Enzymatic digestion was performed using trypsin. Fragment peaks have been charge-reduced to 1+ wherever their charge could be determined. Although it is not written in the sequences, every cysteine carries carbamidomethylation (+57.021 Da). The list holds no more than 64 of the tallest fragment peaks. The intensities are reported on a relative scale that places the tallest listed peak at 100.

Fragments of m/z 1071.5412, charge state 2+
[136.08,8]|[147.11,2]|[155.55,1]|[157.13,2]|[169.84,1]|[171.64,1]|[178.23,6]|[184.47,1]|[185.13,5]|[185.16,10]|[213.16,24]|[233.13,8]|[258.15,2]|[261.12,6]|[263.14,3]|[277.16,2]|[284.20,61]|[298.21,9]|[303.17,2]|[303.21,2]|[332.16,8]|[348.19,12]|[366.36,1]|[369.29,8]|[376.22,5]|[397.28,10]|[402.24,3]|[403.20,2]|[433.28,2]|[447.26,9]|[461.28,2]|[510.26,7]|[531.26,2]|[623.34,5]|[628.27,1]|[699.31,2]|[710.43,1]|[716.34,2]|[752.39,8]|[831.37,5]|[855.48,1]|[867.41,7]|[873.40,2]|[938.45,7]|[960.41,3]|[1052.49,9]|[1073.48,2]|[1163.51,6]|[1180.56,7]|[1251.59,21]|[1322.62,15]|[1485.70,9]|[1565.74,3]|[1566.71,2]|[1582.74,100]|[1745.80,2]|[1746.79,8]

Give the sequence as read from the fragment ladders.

Given a precursor m/z of 1071.5412 and a charge of 2+, the neutral mass equals 2141.068 Da.

Reading from the C-terminal end, the y series starts at water plus a proton (19.018):
y1 147.11: +128.09 = K
y 510.26: +363.15 = an unassigned stretch
y 623.34: +113.08 = L/I
y 752.39: +129.05 = E
y 867.41: +115.02 = D
y 938.45: +71.04 = A
y 1052.49: +114.04 = N
y 1180.56: +128.07 = Q
y 1251.59: +71.03 = A
y 1322.62: +71.03 = A
y 1485.70: +163.08 = Y
y 1582.74: +97.04 = P
y 1745.80: +163.06 = Y
Last y -> MH+ (whole peptide): 396.28 = an unassigned stretch

Reading from the N-terminal end, the b series starts at a proton (1.007):
b2 213.16: +212.15 = a mass that would fit L/I + V
b3 284.20: +71.04 = A
b4 397.28: +113.08 = L/I

That gives (212.15 Da)ALYPYAAQNADEL(363.15 Da)K; these steps do not settle the rest. L = Leu or Ile.

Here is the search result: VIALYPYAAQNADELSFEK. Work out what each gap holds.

VI accounts for the 212.15 gap (calc. 212.152).
SFE accounts for the 363.15 gap (calc. 363.143).
Peptide mass: 2141.068 Da (calculated).

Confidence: 99%
Explained peaks:
- 147.11: y1
- 510.26: y4
- 623.34: y5
- 752.39: y6
- 867.41: y7
- 938.45: y8
- 1052.49: y9
- 1180.56: y10
- 1251.59: y11
- 1322.62: y12
- 1485.70: y13
- 1582.74: y14
- 1745.80: y15
- 873.40: y15(2+)
- 213.16: b2
- 284.20: b3
- 397.28: b4
- 258.15: y2-18
- 1163.51: y10-17
- 185.16: a2
- 369.29: a4
- 157.13: int IA-28
- 185.13: int IA
- 233.13: int YP-28
- 261.12: int YP
- 277.16: int LY
- 298.21: int IAL
- 332.16: int PYA
- 348.19: int ALY
- 403.20: int PYAA
- 461.28: int IALY
- 531.26: int PYAAQ
- 136.08: immonium Y